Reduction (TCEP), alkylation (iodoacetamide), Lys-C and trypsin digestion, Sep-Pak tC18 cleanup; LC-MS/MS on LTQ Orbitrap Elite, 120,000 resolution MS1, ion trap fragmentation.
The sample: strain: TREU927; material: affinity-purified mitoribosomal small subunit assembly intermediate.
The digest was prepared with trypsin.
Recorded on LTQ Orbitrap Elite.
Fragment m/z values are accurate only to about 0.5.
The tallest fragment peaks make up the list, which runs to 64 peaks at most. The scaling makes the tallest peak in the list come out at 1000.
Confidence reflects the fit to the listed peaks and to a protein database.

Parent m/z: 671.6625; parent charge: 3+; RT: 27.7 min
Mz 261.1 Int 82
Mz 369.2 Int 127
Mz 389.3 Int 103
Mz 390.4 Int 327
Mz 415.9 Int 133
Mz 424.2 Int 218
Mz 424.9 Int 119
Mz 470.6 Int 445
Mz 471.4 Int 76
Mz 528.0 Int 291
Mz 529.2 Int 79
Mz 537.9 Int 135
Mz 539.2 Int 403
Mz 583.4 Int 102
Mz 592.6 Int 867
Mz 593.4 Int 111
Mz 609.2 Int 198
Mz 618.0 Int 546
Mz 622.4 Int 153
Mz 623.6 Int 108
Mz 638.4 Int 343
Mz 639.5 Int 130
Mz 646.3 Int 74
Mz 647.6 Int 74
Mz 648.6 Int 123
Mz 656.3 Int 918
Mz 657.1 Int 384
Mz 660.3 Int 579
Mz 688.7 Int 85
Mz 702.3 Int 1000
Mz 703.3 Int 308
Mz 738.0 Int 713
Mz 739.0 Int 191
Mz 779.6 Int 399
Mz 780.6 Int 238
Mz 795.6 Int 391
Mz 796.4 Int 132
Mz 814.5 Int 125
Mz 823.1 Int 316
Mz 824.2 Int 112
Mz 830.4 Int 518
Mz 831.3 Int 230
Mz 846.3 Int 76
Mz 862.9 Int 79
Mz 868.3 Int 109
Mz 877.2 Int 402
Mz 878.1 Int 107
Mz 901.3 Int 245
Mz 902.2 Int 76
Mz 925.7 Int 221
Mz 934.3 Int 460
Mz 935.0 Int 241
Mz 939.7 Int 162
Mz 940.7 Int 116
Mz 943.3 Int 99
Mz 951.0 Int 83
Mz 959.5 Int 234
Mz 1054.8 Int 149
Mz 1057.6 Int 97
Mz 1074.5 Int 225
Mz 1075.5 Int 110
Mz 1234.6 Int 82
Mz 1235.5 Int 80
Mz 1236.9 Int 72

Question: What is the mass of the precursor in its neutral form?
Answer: The neutral mass is 2011.966 Da, from (m/z − 1.00728) × 3.

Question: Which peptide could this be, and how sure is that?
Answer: IVRPTVLC[Carbamidomethyl]DEQYDYNK, 99%

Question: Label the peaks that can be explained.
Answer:
261.1,y2
369.2,b3
390.4,b7^2+
415.9,y6^2+
424.2,y3
470.6,b8^2+
528.0,b9^2+
537.9,y8^2+
539.2,y4
583.4,b10-H2O^2+
592.6,b10^2+
618.0,y9^2+
647.6,b11-H2O^2+
656.3,b11^2+
702.3,y5
703.3,y5 isotope
738.0,b12^2+
779.6,b7
780.6,b7 isotope
795.6,b13^2+
823.1,y13^2+
830.4,y6
831.3,y6 isotope
877.2,b14^2+
901.3,y14^2+
934.3,b15^2+
939.7,b8
940.7,b8 isotope
959.5,y7
1074.5,y8
1075.5,y8 isotope
1234.6,y9
1235.5,y9 isotope

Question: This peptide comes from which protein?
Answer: Large ribosomal subunit protein uL4m (Tb11.02.3810, Q385G8), residues 193 to 208.

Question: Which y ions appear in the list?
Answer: y2, y3, y4, y5, y6, y7, y8, y9, y13 and y14.

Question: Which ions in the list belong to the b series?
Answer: b3, b7, b8, b9, b10, b11, b12, b13, b14 and b15.

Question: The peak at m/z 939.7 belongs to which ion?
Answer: What appears at m/z 939.7 is b8, namely the first 8 residues (IVRPTVLC), charge 1+.